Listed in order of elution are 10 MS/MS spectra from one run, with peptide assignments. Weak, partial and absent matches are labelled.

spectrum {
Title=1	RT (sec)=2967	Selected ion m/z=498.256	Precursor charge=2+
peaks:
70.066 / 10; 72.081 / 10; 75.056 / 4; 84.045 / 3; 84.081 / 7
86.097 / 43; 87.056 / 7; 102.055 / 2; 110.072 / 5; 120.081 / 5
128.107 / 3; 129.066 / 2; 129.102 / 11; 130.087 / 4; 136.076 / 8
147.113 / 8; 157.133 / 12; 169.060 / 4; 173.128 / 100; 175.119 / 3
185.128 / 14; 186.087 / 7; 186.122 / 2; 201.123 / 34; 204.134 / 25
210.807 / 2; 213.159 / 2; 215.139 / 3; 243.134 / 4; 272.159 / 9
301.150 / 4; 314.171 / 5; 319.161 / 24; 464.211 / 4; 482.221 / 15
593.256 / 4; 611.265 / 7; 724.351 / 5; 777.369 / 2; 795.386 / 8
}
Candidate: SLALEYN(deam)GK [very high]
Monoisotopic mass: 994.4971 Da | Matched intensity: 85% | Backbone bonds with an ion: 7 of 8
Fragment ions: 173.128 = a2 | 86.097 = L/I immonium | 201.123 = b2 | 204.134 = y2 | 319.161 = y3 | 482.221 = y4 | 185.128 = internal LA | 157.133 = internal LA-CO | 129.102 = y1-H2O | 272.159 = b3 | 136.076 = Y immonium | 795.386 = y7 | 147.113 = y1 | 611.265 = y5 | 84.081 = K-NH3 immonium | 314.171 = internal ALE | 724.351 = y6 | 593.256 = y5-H2O | 301.150 = y3-H2O | 243.134 = internal LE | 464.211 = y4-H2O | 130.087 = y1-NH3 | 84.045 = E-H2O immonium | 215.139 = internal LE-CO | 102.055 = E immonium | 186.122 = y2-H2O | 777.369 = y7-H2O

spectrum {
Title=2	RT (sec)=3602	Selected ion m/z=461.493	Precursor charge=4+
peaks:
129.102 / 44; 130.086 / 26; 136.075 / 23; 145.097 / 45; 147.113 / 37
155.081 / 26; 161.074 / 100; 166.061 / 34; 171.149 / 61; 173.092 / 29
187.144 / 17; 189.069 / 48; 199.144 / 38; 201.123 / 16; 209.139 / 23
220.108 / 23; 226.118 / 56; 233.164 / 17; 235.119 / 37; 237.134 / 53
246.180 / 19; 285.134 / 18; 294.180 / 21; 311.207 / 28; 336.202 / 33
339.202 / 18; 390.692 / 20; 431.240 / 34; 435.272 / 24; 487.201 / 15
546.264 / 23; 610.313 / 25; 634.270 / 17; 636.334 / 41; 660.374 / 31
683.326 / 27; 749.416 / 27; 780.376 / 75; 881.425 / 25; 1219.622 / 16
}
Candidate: GMVVVHPGAITPHDHFK as its M+1 isotope [very high]
Monoisotopic mass: 1840.9407 Da | Matched intensity: 53% | Backbone bonds with an ion: 9 of 16
Fragment ions: 161.074 = a2 | 780.376 = y6 | 226.118 = internal PGA | 189.069 = b2 | 129.102 = y1-H2O | 147.113 = y1 | 431.240 = y3 | 336.202 = internal VVH | 683.326 = y5 | 130.086 = y1-NH3 | 610.313 = y11++ | 881.425 = y7 | 435.272 = internal VVVH | 546.264 = y4 | 294.180 = y2 | 390.692 = y6++ | 339.202 = internal PGAI | 634.270 = internal PHDHF | 1219.622 = y11 | 487.201 = internal PHDH

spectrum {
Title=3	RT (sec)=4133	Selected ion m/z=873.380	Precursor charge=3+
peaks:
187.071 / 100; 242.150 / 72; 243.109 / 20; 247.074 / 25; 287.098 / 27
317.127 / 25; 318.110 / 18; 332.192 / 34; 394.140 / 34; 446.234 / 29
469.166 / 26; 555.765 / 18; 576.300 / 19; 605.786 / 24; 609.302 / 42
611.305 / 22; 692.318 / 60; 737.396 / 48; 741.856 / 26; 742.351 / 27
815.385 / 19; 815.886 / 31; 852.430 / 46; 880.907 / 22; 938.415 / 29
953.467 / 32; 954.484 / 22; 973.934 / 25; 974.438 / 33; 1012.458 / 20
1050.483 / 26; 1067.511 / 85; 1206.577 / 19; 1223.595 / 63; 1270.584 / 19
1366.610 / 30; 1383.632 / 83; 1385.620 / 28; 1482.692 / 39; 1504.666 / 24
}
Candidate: ADAN(deam)GNQADMFVC(cam)GVNTDKYNGQK [moderate] / ADANGN(deam)QADMFVC(cam)GVNTDKYNGQK [very low]
Fragment ions, taking the likeliest candidate: 187.071 = b2 | 1067.511 = y9 | 1383.632 = y12 | 1223.595 = y11 | 692.318 = y12++ | 737.396 = y6 | 852.430 = y7 | 609.302 = y5 | 1482.692 = y13 | 332.192 = y3 | 394.140 = internal DMF | 974.438 = y17++ M+1 | 953.467 = y8 | 815.886 = y14++ M+1 | 1366.610 = y12-NH3 | 446.234 = y4 | 938.415 = y16++ | 742.351 = y13++ M+1 | 287.098 = internal N(deam)GN | 1050.483 = y9-NH3 | 741.856 = y13++ | 973.934 = y17++ | 317.127 = internal VC(cam)G | 247.074 = internal DM | 880.907 = y15++ | 243.109 = internal NQ | 815.385 = y14++ | 1206.577 = y11-NH3 | 318.110 = internal ADM

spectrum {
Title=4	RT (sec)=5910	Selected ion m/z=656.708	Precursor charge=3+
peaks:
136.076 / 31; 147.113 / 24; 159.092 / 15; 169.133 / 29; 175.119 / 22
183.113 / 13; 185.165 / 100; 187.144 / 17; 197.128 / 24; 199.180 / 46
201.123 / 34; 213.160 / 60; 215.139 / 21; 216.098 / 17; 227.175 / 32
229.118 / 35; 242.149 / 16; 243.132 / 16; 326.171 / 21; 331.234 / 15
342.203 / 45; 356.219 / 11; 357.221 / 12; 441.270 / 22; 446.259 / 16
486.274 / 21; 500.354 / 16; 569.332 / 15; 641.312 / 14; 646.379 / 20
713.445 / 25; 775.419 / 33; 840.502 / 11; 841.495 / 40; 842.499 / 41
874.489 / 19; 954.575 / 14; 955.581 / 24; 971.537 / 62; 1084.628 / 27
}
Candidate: LVEVIAGVNTPVETVDAIK as its M+1 isotope [very high]
Monoisotopic mass: 1966.0987 Da | Matched intensity: 60% | Backbone bonds with an ion: 10 of 18
Fragment ions: 185.165 = a2 | 971.537 = y9 | 213.160 = b2 | 342.203 = b3 | 229.118 = internal VE | 201.123 = internal TV | 775.419 = y7 | 169.133 = internal PV-CO | 197.128 = internal PV | 147.113 = y1 | 441.270 = b4 | 486.274 = y9++ | 326.171 = internal PVE | 646.379 = y6 | 874.489 = y8 | 216.098 = internal NT | 446.259 = y4 | 242.149 = internal IAG | 331.234 = y3 | 641.312 = internal PVETVD | 183.113 = internal TV-H2O

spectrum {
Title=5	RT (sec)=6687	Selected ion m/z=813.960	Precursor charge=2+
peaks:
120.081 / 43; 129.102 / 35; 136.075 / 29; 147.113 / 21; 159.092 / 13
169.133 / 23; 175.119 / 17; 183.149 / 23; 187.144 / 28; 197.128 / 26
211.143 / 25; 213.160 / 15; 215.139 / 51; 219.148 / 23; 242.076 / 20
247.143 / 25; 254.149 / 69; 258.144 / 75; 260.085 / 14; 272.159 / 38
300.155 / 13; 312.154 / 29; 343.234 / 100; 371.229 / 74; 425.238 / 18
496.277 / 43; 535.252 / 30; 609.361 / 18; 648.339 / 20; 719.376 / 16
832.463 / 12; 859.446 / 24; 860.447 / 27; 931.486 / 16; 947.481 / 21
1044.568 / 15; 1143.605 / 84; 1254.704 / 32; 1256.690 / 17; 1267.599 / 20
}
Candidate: ITGVIPVDLAVE(me)QMK [low]
Fragment ions: 343.234 = a4 | 1143.605 = y10 | 258.144 = internal TGV | 371.229 = b4 | 254.149 = b3-H2O | 215.139 = b2 | 496.277 = internal PVDLA | 272.159 = b3 | 129.102 = y1-H2O | 312.154 = internal PVD | 187.144 = a2 | 197.128 = b2-H2O | 947.481 = y8 | 147.113 = y1 | 648.339 = y5 | 425.238 = internal IPVD | 1256.690 = y11 | 719.376 = y6 | 300.155 = internal DLA | 832.463 = y7

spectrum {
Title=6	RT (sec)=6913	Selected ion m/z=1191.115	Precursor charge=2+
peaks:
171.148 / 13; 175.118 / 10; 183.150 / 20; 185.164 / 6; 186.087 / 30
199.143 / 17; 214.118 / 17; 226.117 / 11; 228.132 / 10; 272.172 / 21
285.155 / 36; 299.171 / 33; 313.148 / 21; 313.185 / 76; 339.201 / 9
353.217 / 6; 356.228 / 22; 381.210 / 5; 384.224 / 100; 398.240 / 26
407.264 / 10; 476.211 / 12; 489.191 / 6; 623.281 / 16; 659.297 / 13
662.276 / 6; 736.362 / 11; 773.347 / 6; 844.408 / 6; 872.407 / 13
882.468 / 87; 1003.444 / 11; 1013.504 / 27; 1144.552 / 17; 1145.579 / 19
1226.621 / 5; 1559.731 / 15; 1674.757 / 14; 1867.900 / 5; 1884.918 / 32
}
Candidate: VVNAIPLN(deam)GFENVMPSYQFIK [high]
Monoisotopic mass: 2380.2137 Da | Matched intensity: 75% | Backbone bonds with an ion: 10 of 20
Fragment ions: 384.224 = b4 | 882.468 = y7 | 313.185 = b3 | 285.155 = internal VNA | 299.171 = internal NAI | 1884.918 = y16 | 186.087 = internal NA | 1013.504 = y8 | 398.240 = internal VNAI | 356.228 = a4 | 199.143 = b2 | 214.118 = internal VN | 623.281 = internal PSYQF | 1559.731 = y13 | 1674.757 = y14 | 659.297 = internal PLN(deam)GFE | 171.148 = a2 | 476.211 = internal PSYQ | 736.362 = internal PSYQFI | 407.264 = y3 | 1867.900 = y16-NH3 | 1226.621 = y10

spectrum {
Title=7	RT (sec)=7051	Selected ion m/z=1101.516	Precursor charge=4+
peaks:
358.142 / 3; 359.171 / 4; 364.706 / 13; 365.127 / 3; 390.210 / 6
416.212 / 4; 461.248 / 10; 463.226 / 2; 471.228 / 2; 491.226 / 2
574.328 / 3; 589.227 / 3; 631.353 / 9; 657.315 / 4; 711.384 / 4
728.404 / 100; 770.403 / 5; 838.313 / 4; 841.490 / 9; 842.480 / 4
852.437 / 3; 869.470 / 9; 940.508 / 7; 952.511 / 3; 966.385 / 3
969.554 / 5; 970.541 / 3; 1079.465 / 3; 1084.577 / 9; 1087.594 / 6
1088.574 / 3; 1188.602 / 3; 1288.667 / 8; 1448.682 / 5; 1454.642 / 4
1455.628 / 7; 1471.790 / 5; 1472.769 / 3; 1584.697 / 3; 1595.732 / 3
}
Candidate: VLKDENAVAFTTNFDDLGDADIDDPNFC(cam)GFDQIPGLASQR as its M+2 isotope [high]
Monoisotopic mass: 4400.0179 Da | Matched intensity: 74% | Backbone bonds with an ion: 13 of 39
Fragment ions: 728.404 = y7 | 364.706 = y7++ | 461.248 = y4 | 869.470 = b8 | 841.490 = y8 | 631.353 = y6 | 1084.577 = y10 | 1288.667 = y12 | 940.508 = b9 | 390.210 = y3 | 969.554 = y9 | 1448.682 = y13 | 770.403 = b7 | 711.384 = y7-NH3 | 359.171 = internal PNF | 365.127 = internal FC(cam)G | 952.511 = y9-NH3 | 852.437 = b8-NH3 | 574.328 = y5

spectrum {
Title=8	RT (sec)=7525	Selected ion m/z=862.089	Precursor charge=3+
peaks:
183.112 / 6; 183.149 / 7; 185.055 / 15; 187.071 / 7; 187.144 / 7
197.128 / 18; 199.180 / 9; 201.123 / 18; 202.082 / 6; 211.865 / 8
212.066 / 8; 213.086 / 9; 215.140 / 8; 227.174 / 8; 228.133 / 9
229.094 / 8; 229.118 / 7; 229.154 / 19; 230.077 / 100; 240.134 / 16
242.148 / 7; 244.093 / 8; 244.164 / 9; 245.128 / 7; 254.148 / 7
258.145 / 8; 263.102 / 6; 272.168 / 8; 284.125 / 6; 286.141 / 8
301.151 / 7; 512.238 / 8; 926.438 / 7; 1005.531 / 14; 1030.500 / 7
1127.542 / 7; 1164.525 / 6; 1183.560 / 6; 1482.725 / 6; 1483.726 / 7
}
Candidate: NN(deam)VPVGEEFIAEVEKYEAEVTSK as its M+2 isotope [low] / N(deam)NVPVGEEFIAEVEKYEAEVTSK as its M+2 isotope [very low]
Fragment ions, taking the likeliest candidate: 230.077 = b2 | 286.141 = internal VGE | 212.066 = b2-H2O | 512.238 = internal PVGEE | 1127.542 = y20++ | 1483.726 = y13 M+1 | 301.151 = a3 | 926.438 = y8 | 254.148 = internal PVG | 1482.725 = y13 | 202.082 = a2

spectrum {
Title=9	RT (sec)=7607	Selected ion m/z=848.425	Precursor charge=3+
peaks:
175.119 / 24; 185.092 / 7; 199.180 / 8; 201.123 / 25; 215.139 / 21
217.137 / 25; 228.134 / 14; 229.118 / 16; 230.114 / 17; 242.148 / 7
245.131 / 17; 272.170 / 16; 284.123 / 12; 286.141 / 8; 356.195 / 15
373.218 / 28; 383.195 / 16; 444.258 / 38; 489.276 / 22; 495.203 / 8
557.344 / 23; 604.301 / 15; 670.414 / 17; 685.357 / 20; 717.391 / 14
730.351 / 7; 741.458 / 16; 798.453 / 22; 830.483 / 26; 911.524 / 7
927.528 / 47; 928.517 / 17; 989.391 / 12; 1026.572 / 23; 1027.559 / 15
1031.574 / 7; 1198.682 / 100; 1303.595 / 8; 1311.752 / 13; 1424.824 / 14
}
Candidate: ESLDTYYEELGTTLGEALLAPTR as its M+1 isotope [high]
Monoisotopic mass: 2541.2486 Da | Matched intensity: 27% | Backbone bonds with an ion: 7 of 22
Fragment ions: 927.528 = y9 | 444.258 = y4 | 373.218 = y3 | 175.119 = y1 | 557.344 = y5 | 670.414 = y6 | 741.458 = y7 | 356.195 = y3-NH3

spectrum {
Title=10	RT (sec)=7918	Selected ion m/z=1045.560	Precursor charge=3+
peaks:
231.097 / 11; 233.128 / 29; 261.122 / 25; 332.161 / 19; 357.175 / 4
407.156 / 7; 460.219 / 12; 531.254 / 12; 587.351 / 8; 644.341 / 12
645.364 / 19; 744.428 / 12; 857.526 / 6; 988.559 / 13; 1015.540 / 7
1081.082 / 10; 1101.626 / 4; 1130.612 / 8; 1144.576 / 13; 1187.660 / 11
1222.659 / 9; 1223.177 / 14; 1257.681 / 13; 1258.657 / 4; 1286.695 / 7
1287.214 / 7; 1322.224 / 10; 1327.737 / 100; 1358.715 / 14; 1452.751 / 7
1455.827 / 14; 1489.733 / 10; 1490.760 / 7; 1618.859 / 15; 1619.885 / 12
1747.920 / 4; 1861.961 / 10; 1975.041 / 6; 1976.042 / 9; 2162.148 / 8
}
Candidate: TEPYAQALVSVINEYKPEIMLVGATAIGR as its M+1 isotope [very high]
Monoisotopic mass: 3132.6529 Da | Matched intensity: 72% | Backbone bonds with an ion: 17 of 28
Fragment ions: 1327.737 = y13 | 233.128 = internal PY-CO | 261.122 = internal PY | 645.364 = y7 | 332.161 = internal PYA | 1618.859 = y15 | 1455.827 = y14 | 988.559 = y10 | 531.254 = internal PYAQA | 744.428 = y8 | 460.219 = internal PYAQ | 231.097 = b2 | 1861.961 = y17 | 1081.082 = y20++ | 1322.224 = y25++ | 1222.659 = y23++ | 1976.042 = y18 M+1 | 1130.612 = y21++ | 1286.695 = y24++ | 407.156 = internal NEY | 1975.041 = y18 | 857.526 = y9 | 1747.920 = y16 | 357.175 = internal INE | 1101.626 = y11

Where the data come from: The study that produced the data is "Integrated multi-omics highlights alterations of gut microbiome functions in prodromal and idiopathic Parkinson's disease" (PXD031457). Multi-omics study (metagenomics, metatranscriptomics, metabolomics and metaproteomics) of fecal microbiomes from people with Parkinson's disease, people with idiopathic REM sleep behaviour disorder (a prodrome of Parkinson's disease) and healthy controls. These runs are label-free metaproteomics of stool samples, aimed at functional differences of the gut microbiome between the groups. Conditions of this sample: organism: human gut metagenome; material: feces. Digestion: trypsin. The mass spectrometer used for acquisition was Q Exactive HF.